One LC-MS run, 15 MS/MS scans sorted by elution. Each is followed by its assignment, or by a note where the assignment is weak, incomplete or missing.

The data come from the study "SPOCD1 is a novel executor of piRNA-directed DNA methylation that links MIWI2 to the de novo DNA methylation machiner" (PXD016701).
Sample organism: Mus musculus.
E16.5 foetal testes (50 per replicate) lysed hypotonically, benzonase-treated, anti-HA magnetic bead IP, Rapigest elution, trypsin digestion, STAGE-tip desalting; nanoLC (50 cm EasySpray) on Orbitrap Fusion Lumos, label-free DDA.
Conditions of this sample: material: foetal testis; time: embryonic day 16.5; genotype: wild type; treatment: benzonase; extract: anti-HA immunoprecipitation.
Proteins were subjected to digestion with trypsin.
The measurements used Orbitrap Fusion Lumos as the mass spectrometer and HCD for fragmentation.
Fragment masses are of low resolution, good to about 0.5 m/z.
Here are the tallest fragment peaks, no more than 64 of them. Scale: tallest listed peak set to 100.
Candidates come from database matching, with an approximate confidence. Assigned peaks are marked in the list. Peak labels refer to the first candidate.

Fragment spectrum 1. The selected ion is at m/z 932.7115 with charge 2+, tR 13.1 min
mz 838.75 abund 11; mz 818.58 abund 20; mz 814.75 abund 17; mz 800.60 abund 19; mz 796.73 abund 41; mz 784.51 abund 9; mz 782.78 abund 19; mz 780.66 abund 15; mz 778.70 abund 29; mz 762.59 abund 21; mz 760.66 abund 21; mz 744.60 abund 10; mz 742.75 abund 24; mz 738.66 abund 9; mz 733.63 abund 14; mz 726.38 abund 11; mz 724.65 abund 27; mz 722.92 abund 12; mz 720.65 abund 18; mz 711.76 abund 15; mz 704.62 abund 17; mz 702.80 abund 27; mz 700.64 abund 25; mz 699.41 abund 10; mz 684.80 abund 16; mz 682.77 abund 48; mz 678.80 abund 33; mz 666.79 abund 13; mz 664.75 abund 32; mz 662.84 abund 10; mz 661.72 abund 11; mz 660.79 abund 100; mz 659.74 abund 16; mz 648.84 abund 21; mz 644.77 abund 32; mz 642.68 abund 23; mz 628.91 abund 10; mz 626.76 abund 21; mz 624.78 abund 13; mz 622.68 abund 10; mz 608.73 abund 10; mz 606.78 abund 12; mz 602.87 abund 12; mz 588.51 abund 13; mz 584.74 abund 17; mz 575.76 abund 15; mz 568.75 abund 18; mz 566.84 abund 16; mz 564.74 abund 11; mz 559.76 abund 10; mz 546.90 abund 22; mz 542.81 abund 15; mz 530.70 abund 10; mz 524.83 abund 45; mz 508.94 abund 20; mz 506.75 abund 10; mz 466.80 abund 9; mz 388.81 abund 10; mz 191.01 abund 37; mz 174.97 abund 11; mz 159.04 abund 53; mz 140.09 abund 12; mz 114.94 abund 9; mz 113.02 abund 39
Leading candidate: unassigned
Observed mass: 1863.408 Da

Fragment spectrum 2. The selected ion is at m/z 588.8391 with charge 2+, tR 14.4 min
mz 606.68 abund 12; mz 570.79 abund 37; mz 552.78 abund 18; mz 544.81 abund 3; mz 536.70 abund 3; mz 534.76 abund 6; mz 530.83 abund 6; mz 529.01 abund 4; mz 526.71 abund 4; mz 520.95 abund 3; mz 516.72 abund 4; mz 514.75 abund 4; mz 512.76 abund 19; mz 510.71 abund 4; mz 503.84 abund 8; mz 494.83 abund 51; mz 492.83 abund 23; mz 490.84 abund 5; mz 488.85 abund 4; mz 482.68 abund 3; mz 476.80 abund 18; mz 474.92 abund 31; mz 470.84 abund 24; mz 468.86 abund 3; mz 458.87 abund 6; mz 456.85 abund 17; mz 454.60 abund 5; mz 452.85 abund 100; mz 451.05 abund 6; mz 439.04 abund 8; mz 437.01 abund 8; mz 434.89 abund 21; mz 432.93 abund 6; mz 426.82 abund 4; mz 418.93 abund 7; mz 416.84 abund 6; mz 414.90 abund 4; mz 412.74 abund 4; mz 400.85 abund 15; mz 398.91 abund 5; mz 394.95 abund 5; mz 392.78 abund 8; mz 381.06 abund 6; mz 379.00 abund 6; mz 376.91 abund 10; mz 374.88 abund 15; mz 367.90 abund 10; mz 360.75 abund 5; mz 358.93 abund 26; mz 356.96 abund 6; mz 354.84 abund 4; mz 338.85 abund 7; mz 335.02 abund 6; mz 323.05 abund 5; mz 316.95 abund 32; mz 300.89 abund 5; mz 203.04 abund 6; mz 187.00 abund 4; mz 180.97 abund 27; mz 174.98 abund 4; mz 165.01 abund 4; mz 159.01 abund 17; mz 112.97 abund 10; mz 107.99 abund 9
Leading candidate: unassigned
Observed mass: 1175.664 Da

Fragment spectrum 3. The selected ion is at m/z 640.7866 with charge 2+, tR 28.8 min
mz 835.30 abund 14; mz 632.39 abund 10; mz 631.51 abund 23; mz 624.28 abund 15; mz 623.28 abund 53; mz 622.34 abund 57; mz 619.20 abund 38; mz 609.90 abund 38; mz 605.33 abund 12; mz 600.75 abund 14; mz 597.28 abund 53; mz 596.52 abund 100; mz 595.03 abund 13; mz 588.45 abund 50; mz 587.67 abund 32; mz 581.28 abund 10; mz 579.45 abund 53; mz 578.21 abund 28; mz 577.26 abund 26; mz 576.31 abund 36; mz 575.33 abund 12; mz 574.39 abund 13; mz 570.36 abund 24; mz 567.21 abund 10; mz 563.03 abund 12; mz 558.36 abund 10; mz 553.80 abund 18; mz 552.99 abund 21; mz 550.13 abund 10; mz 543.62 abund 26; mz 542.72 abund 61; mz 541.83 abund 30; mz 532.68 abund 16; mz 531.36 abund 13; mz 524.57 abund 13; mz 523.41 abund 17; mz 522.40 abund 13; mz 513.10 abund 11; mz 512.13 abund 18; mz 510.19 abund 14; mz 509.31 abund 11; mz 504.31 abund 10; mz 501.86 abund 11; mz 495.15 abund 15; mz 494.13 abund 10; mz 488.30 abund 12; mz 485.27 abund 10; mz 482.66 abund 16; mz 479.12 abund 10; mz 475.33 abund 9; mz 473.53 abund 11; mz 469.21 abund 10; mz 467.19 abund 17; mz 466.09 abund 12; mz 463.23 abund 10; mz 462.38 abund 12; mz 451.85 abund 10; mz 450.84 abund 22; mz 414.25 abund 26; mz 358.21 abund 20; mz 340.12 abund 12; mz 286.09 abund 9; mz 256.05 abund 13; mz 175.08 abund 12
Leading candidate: none found
Observed mass: 1279.559 Da

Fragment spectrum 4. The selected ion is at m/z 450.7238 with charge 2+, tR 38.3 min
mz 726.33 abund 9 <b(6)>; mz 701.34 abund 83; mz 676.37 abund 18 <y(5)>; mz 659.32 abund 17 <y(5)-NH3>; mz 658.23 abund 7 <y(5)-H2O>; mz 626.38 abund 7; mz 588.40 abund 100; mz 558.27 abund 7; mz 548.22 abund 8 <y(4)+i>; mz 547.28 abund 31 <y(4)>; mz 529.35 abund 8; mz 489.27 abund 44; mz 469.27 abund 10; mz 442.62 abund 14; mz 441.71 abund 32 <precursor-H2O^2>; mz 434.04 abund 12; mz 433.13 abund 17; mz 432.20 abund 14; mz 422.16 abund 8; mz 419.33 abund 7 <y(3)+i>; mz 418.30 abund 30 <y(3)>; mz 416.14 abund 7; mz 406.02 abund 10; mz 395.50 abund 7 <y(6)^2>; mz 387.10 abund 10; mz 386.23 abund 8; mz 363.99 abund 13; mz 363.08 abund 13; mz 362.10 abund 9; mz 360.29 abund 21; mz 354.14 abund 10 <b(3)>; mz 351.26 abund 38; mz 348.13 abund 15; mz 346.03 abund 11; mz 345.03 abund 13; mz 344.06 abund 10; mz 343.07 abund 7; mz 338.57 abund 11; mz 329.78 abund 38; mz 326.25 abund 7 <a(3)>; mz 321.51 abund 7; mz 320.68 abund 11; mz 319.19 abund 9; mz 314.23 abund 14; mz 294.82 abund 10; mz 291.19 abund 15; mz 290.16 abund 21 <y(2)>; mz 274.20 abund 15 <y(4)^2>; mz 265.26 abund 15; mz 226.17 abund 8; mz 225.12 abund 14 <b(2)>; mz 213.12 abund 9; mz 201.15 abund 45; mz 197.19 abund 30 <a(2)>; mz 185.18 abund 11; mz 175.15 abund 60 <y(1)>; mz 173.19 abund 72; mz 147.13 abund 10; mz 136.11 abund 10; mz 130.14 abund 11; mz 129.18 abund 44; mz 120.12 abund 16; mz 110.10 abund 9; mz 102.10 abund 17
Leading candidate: [Gln->pyro-Glu]-QLEEKDR [90%]
Calculated monoisotopic mass: 899.4349 Da; Observed mass: 899.433 Da; Residues the ladder does not order: none

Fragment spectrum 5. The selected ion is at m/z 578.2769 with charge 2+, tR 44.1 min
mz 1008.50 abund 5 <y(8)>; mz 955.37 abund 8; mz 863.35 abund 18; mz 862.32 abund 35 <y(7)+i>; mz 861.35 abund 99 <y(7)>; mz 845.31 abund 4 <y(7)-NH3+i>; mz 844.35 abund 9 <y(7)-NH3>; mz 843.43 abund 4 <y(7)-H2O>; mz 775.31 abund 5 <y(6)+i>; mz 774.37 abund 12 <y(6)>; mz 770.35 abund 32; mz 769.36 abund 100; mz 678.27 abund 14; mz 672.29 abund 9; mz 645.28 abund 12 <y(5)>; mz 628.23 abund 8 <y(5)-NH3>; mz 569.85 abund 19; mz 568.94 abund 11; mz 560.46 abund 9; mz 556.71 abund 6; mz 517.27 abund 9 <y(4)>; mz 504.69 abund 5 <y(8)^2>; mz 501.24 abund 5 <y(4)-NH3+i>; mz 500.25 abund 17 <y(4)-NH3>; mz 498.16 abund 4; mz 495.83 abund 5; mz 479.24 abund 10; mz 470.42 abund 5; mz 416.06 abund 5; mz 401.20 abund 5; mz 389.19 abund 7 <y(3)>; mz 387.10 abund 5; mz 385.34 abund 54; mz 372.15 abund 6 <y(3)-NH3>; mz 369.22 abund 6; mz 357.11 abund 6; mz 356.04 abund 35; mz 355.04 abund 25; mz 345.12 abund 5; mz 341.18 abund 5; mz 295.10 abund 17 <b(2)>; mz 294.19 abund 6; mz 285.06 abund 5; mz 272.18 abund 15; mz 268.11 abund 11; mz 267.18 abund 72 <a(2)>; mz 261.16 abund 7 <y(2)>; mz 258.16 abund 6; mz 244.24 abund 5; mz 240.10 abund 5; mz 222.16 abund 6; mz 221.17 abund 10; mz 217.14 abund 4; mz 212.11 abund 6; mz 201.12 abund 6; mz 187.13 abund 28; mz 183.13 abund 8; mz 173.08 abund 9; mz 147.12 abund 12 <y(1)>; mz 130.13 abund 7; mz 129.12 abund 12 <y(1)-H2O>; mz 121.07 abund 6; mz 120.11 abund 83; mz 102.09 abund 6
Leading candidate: FFSEQQQNK [99%]
Calculated monoisotopic mass: 1154.5356 Da; Protein's organism: Mus musculus; Observed mass: 1154.539 Da; Residues the ladder does not order: none

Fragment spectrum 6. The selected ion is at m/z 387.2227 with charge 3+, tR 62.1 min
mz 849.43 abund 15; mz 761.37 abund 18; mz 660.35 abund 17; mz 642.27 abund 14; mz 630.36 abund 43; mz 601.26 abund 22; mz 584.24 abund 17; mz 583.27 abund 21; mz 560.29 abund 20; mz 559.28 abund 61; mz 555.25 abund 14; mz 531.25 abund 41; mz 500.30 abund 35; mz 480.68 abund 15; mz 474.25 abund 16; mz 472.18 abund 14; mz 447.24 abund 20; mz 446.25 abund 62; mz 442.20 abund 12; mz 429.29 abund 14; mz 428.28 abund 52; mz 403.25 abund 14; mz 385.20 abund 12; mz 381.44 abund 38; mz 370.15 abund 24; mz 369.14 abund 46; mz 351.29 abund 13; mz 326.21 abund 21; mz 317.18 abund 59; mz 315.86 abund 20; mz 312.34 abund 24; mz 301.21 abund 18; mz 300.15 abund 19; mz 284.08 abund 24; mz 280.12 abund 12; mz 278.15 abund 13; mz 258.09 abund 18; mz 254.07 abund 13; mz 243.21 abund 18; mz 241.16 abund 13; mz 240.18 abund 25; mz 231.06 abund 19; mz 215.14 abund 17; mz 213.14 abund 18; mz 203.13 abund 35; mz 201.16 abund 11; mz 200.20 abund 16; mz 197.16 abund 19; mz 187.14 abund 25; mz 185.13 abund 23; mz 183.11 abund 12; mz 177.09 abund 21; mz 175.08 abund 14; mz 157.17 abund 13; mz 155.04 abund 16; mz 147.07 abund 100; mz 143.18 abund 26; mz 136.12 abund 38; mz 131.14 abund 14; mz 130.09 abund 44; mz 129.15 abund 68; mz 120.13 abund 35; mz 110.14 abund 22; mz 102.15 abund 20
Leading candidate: unknown
Observed mass: 1158.646 Da

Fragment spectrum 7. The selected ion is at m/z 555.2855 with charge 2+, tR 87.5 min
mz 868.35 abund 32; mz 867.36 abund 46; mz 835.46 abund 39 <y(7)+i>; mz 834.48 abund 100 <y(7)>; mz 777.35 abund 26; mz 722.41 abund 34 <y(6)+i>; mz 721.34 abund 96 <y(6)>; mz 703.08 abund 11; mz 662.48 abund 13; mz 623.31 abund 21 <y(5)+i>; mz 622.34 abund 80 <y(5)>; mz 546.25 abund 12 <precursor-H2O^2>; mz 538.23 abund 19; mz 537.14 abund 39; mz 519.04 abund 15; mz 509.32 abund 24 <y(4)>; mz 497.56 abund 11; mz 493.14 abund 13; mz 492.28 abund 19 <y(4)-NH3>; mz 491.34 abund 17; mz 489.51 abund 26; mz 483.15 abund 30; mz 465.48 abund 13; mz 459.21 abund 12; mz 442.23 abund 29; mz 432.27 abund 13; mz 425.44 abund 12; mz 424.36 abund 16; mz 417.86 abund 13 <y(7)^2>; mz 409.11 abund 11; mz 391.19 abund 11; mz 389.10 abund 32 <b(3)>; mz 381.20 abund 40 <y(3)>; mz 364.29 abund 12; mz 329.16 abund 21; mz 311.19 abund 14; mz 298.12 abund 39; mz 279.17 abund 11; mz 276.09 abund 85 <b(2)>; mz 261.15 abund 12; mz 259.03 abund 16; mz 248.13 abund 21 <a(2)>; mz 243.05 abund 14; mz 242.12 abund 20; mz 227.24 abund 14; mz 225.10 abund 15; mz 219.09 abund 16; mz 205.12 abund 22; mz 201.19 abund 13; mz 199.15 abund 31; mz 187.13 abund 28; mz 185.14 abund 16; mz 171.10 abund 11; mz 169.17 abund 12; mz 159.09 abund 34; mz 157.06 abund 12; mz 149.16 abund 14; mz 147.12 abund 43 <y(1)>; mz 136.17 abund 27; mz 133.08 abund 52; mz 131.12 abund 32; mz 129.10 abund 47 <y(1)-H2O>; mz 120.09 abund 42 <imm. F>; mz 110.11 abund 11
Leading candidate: DC[Carbamidomethyl]LVLQSFK [98%]
Calculated monoisotopic mass: 1108.5587 Da; Protein's organism: Mus musculus; Observed mass: 1108.556 Da; Residues the ladder does not order: D1-C2, S7-F8

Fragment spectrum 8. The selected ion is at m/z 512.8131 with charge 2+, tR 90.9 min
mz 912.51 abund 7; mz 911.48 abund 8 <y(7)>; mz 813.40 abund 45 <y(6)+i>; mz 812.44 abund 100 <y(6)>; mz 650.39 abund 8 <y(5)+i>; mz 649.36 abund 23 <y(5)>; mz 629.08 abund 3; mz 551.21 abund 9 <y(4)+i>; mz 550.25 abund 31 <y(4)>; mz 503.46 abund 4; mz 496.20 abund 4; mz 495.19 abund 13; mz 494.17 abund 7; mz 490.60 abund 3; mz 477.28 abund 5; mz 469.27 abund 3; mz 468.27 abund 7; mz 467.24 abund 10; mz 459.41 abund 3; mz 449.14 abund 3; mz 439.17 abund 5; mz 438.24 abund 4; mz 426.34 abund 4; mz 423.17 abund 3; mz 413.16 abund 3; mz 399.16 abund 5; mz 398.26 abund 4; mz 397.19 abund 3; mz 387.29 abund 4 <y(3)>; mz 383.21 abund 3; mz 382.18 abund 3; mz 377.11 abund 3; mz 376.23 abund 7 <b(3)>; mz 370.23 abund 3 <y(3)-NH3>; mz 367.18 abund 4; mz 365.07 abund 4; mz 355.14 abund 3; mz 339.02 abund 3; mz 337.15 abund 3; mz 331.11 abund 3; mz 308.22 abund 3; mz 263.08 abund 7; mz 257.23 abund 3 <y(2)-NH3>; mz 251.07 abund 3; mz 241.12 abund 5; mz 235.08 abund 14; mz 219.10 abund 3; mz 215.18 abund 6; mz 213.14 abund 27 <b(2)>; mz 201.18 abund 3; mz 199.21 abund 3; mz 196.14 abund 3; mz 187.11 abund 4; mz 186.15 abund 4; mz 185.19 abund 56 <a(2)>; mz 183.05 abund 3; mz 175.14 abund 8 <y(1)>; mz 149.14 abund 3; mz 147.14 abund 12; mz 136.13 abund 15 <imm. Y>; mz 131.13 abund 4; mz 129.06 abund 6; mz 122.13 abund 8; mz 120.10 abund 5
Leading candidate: LVYVYLVR [95%]
Calculated monoisotopic mass: 1023.6117 Da; Observed mass: 1023.612 Da; Residues the ladder does not order: L6-V7

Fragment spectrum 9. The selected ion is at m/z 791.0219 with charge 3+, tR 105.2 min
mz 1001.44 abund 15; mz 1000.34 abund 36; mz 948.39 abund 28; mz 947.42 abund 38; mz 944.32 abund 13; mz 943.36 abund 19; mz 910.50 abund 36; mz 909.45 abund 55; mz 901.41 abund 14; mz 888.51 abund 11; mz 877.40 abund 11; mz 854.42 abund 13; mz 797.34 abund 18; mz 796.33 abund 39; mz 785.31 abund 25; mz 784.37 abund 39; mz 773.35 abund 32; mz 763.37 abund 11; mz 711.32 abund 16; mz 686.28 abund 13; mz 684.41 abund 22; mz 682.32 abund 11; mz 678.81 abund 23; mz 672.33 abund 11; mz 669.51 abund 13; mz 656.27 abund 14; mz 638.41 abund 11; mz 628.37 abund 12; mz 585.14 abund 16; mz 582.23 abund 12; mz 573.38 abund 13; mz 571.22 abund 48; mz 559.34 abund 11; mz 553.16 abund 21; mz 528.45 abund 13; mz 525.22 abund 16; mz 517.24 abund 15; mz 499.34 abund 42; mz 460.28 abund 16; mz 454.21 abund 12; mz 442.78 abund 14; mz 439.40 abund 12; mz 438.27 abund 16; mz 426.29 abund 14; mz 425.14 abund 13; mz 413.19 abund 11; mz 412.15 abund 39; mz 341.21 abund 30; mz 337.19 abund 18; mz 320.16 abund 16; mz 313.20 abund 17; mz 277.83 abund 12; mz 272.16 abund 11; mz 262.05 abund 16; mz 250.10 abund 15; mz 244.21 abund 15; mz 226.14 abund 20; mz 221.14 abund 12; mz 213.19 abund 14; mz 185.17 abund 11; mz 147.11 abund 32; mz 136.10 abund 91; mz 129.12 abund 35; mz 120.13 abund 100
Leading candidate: no confident match
Observed mass: 2370.044 Da

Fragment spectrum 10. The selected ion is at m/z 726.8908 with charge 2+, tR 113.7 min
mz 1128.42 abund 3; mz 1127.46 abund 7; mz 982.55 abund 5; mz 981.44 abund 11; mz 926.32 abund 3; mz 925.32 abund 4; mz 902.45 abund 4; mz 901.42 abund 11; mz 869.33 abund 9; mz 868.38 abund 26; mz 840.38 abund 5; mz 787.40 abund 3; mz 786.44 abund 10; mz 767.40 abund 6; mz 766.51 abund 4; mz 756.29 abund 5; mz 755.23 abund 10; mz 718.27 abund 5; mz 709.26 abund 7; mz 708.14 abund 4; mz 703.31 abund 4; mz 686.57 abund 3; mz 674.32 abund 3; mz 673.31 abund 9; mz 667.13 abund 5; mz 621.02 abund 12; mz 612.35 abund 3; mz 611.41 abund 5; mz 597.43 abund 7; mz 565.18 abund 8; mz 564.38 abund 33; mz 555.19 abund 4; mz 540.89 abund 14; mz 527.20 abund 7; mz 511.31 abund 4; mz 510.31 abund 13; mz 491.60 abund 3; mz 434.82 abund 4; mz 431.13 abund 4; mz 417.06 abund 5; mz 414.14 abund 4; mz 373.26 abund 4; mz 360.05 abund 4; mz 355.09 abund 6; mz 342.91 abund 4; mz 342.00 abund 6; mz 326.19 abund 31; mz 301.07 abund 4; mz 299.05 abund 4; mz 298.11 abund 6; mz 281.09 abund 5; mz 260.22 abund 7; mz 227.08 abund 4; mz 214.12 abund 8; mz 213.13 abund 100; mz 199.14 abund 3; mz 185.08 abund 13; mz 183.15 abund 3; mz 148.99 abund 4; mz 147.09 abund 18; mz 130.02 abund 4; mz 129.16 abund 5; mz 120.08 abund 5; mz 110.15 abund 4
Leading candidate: unidentified
Observed mass: 1451.767 Da

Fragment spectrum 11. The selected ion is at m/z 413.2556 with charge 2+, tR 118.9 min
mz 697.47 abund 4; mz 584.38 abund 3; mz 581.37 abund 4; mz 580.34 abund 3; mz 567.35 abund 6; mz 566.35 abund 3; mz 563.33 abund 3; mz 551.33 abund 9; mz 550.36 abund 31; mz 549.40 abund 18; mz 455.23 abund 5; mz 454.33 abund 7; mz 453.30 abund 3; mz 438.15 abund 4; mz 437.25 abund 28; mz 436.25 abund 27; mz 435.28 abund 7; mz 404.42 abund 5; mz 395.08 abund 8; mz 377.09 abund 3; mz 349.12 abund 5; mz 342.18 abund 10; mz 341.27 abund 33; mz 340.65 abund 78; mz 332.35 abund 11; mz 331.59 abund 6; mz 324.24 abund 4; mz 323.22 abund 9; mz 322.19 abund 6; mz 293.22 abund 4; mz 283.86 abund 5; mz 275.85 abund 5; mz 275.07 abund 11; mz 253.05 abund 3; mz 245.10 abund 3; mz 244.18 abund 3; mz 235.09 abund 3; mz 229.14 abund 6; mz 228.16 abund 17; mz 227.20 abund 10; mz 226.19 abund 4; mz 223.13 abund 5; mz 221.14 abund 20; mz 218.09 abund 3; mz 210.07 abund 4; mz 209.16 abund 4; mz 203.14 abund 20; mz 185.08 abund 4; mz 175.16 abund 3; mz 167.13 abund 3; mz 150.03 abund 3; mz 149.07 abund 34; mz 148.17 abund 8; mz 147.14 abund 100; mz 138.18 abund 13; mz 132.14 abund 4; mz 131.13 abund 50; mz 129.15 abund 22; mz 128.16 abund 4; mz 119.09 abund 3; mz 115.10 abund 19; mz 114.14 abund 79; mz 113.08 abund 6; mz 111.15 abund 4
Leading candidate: none found
Observed mass: 824.497 Da

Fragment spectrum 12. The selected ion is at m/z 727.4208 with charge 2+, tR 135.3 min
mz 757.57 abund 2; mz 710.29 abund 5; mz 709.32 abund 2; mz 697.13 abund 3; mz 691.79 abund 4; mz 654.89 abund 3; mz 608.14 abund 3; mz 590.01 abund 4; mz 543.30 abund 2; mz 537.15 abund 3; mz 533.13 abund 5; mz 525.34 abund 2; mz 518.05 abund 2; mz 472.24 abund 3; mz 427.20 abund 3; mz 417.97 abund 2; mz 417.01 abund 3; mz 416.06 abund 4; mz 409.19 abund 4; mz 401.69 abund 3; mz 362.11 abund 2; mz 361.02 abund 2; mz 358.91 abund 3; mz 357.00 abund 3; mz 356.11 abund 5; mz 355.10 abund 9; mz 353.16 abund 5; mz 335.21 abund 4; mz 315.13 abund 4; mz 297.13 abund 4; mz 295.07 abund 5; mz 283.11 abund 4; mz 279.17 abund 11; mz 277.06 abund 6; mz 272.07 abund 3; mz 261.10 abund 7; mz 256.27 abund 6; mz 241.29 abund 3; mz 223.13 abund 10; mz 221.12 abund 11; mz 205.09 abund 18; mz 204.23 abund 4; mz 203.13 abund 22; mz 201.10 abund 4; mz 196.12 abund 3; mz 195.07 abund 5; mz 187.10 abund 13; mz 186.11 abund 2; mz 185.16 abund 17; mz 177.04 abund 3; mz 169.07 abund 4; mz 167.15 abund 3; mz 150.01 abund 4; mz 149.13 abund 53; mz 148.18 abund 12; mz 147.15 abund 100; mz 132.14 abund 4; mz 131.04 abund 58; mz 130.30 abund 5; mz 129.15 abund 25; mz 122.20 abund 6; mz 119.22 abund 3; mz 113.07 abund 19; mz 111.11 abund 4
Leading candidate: not identified
Observed mass: 1452.827 Da

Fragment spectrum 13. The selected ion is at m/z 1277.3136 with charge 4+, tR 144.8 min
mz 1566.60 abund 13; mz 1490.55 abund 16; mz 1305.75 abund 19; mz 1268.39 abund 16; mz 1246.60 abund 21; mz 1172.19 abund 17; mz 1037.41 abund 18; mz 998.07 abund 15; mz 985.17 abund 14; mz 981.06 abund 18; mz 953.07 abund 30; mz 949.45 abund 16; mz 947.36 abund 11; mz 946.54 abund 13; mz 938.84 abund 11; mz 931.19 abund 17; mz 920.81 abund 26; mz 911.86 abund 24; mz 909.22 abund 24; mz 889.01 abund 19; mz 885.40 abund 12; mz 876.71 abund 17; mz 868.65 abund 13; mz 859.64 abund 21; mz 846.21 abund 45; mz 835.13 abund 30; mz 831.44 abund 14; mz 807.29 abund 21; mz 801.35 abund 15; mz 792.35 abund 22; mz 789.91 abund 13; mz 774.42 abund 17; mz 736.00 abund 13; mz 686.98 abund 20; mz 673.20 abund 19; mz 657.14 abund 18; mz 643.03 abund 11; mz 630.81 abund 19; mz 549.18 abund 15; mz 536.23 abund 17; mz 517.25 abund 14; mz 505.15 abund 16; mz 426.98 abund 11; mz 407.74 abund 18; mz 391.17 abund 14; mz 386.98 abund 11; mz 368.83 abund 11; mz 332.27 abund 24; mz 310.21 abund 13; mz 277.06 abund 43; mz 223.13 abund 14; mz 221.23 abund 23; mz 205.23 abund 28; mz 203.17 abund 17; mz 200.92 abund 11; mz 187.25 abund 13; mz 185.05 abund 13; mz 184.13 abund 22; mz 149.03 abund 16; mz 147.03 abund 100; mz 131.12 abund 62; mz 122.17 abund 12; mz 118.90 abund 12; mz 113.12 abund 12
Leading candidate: none found
Observed mass: 5105.225 Da

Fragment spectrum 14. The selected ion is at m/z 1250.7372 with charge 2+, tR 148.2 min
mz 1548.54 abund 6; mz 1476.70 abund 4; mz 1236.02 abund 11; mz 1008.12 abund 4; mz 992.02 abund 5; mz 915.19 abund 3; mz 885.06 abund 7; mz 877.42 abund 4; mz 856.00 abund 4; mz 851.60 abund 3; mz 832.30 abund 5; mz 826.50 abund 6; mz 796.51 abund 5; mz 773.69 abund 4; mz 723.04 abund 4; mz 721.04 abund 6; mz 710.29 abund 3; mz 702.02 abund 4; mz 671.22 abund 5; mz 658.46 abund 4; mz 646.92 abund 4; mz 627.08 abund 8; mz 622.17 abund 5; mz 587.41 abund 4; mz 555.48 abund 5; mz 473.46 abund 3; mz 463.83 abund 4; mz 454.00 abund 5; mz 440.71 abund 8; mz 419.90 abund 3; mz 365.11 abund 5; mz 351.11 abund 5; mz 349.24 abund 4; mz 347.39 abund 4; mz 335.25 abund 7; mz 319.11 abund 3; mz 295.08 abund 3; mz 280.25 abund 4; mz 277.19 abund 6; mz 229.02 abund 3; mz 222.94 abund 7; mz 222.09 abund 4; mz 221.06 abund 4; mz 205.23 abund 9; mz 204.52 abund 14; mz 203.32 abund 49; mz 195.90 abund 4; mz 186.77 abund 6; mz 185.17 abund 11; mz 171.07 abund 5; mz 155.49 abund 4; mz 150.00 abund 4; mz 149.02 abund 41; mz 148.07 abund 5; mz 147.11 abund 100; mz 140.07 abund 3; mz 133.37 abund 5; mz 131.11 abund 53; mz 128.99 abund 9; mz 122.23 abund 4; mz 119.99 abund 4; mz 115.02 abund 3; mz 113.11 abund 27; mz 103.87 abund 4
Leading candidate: unknown
Observed mass: 2499.460 Da

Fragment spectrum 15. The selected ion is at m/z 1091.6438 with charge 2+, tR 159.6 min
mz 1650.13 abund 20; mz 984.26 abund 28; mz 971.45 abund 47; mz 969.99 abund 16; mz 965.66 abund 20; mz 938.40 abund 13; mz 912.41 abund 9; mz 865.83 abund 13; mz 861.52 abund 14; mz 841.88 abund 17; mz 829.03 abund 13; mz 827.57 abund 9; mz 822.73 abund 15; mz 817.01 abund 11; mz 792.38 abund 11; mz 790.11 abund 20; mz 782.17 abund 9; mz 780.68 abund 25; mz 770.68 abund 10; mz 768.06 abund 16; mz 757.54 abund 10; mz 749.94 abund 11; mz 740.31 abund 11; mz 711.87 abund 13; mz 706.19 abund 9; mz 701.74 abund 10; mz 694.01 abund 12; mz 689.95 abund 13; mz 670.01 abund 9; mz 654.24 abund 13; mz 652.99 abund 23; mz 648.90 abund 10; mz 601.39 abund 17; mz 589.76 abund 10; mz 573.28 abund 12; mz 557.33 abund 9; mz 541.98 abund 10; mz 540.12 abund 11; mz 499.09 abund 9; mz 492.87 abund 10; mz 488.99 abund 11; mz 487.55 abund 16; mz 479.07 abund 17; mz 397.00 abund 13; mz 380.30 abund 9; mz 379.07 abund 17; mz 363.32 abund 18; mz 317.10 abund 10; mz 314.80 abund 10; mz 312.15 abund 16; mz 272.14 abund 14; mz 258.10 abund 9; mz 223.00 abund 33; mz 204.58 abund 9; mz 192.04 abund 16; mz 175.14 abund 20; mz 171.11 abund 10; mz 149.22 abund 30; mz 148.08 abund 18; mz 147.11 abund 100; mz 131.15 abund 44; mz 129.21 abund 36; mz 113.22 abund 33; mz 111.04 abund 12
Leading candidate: no confident match
Observed mass: 2181.273 Da